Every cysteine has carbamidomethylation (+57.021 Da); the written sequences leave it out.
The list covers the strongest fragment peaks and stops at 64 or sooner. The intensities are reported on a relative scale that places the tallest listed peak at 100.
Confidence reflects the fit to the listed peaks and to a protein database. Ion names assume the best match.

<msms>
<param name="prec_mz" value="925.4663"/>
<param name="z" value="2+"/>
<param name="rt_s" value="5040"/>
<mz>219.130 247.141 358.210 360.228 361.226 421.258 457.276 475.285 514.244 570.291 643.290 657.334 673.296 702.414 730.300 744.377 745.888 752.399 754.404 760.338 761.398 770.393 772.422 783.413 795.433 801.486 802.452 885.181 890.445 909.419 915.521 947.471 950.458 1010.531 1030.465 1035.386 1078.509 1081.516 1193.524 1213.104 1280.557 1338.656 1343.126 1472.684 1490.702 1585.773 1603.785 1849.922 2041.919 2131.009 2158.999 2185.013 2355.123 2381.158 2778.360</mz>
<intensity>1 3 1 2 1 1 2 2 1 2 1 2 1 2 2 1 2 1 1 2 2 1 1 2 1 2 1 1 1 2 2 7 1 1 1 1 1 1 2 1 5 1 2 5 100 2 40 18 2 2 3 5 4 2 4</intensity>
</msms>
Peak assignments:
1490.702 → y14
1603.785 → y15
1849.922 → prec
947.471 → y9
1280.557 → y12
1472.684 → y14-H2O
247.141 → b2
360.228 → b3
457.276 → b4
761.398 → y7
1193.524 → y11
1585.773 → y15-H2O
890.445 → y8
754.404 → b7-H2O
1078.509 → y10
772.422 → b7
744.377 → y7-NH3
Candidate sequences:
1. FVLPLSDMGETGEDLVK (prob. 99%)
PTMs: none; Chemical formula: C82H132N18O28S; Calculated monoisotopic mass: 1848.9179 Da; Precursor mass error: +0.1 ppm; Cleavages seen: 9 of 16; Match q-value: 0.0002; Neutral mass: 1848.918 Da; Residues the ladder does not order: F1-V2, T11-K17

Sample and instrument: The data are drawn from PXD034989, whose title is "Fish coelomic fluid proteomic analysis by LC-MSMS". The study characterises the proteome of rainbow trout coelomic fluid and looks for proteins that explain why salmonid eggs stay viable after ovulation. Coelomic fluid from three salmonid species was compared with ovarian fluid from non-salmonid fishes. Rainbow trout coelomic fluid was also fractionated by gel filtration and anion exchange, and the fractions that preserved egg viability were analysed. Proteins were digested with trypsin. Source instrument: timsTOF Pro.